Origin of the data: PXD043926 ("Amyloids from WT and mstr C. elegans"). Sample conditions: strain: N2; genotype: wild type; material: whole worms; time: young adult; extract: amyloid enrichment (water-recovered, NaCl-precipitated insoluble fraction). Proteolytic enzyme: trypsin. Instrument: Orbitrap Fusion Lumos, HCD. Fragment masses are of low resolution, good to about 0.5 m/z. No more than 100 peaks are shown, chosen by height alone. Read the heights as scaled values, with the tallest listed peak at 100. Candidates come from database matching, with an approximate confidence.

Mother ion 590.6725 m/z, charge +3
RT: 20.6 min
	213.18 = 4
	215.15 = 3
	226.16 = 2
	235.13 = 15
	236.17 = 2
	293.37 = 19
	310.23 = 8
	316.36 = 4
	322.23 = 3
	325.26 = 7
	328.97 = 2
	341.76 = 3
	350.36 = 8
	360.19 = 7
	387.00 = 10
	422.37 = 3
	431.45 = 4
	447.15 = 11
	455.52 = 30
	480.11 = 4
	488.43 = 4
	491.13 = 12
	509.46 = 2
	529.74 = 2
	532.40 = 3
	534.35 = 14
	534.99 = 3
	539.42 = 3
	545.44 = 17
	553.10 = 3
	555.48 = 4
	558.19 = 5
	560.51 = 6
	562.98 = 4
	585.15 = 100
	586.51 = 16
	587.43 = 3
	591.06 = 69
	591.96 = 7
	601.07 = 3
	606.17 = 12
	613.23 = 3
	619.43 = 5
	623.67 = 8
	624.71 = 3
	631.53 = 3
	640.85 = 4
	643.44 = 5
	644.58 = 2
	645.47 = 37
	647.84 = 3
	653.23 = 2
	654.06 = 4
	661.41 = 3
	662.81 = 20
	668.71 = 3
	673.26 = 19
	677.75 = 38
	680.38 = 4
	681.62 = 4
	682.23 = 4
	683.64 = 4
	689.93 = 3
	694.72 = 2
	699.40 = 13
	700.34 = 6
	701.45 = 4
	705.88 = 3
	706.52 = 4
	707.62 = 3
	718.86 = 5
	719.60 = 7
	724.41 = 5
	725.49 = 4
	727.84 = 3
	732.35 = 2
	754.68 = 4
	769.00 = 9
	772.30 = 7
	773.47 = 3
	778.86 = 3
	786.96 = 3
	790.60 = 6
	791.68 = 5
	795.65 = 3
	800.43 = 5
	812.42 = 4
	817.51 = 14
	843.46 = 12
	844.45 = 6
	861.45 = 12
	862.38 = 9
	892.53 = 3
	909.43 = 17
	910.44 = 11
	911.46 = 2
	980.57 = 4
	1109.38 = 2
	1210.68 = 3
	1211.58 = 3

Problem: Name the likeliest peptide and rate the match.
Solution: HPVLLTEAPLNPKANR (very strong)

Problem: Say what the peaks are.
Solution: 235.13 = b2; 293.37 = y5++; 350.36 = y6++; 360.19 = y3; 447.15 = b4; 455.52 = y8++; 491.13 = y9++; 585.15 = y5; 606.17 = y11++; 661.41 = b6; 662.81 = y12++; 699.40 = y6; 700.34 = y6 M+1; 812.42 = y7; 843.46 = b8-H2O; 844.45 = b8-H2O M+1; 861.45 = b8; 909.43 = y8; 910.44 = y8 M+1; 980.57 = y9; 1210.68 = y11

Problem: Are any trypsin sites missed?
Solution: Total missed: 1 (after K13).

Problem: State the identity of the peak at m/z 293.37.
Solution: The identity of the m/z 293.37 peak is y5++: the last 5 residues (PKANR), charge 2+.

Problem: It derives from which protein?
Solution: Actin-1 (act-1, P0DM41), residues 102 to 117 (other genes whose proteins hold it: 2).